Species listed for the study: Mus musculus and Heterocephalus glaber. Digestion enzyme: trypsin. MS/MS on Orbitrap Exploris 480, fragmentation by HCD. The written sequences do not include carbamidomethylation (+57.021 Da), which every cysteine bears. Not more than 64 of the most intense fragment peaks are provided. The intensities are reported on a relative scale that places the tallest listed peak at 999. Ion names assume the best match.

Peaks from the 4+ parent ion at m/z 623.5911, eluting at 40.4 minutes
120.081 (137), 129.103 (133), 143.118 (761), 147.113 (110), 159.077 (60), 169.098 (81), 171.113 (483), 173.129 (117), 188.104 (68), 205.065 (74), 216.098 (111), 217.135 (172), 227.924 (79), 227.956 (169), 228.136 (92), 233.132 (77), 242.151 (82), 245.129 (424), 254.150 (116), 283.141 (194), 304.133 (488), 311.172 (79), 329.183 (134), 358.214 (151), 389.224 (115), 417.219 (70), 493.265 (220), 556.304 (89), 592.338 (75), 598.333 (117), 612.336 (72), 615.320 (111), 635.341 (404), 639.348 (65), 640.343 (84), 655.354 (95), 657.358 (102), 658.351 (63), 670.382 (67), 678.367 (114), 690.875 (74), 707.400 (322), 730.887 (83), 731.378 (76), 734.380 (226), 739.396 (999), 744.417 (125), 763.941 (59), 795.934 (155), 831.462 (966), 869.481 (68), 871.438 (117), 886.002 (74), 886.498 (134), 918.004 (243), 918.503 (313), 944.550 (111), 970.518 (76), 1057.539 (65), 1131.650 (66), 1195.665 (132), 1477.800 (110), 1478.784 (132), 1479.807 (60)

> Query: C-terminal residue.
Lysine [K].

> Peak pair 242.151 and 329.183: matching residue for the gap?
For a gap of 87.032, the match is serine (S), with residue mass 87.032.

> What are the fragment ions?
{"y1 +K": 147.113, "y6": 734.380, "y7 +H": 871.438, "y8 +V": 970.518, "y10 +PK": 1195.665, "y10++": 598.333, "y11++ +N": 655.354, "y12++ +A": 690.875, "y13 +P": 1477.800, "y13++": 739.396, "y13+++": 493.265, "y14++ +I": 795.934, "y15++ +F": 869.481, "y16++ +P": 918.004, "y16+++": 612.336, "b2 +AV": 171.113, "b3 +A": 242.151, "b4 +S": 329.183, "b6 +LN": 556.304, "b7 +T": 657.358, "y1-H2O": 129.103, "y6-CH4SO": 670.382, "y10-CH4SO": 1131.650, "y13-CH4SO++": 707.400, "y13-NH3++": 730.887, "y14-CH4SO++": 763.941, "y16-CH4SO++": 886.002, "b4-H2O": 311.172, "b7-H2O": 639.348, "b20-NH3++": 1057.539, "a2": 143.118, "int. AS": 159.077, "int. PA": 169.098, "int. NT-CO": 188.104, "int. NT": 216.098, "int. PF-CO": 217.135, "int. LN": 228.136, "int. PF": 245.129, "int. PAN": 283.141, "int. PFI": 358.214, "F immonium": 120.081, "y16-CH4SO++ M+1": 886.498, "y16++ M+1": 918.503}

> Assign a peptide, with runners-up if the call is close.
AVASLNTPFIPANPKVHPM(ox)ETIK
Estimated probability: 99%
Competing matches: none

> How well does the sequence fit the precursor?
The calculated m/z equals 623.5899; accordingly, the error equals +1.9 ppm.